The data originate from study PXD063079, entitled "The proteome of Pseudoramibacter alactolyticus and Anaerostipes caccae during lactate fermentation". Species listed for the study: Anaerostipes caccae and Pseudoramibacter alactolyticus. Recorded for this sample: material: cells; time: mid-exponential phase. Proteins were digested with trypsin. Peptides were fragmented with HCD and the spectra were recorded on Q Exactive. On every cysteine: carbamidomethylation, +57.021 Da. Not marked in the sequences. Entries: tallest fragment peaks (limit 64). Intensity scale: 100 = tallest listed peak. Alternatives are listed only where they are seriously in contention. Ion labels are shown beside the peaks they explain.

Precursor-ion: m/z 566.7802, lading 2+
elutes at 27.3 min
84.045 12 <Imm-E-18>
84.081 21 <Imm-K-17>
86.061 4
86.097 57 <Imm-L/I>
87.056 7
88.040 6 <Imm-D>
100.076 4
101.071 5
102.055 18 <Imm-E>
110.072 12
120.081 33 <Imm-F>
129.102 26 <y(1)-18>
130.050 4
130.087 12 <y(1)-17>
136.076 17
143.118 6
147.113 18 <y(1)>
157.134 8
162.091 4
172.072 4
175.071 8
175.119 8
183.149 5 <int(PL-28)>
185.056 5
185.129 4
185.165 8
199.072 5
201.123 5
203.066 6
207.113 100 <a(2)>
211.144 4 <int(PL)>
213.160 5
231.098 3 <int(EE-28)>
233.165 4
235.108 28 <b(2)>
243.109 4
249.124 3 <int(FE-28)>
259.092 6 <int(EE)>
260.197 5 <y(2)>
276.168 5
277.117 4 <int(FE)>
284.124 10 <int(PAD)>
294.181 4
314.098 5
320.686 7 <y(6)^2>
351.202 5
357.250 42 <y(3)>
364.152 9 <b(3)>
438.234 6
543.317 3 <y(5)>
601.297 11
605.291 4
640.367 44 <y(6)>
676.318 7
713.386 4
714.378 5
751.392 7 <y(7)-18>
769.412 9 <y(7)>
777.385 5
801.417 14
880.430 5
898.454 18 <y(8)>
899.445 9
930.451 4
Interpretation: SFEEPADPLK [confident, 99%]
Molecular formula: C51H77N11O18 | Calculated monoisotopic mass: 1131.5448 Da | Bond coverage: 7 of 9 | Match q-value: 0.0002 | Source protein: Ferritin (ANACAC_03530, B0MIS5) | Location: 79-88 | Species: Anaerostipes caccae | Measured neutral mass: 1131.546 Da | Order not shown by the fragments: S1-F2, A6-D7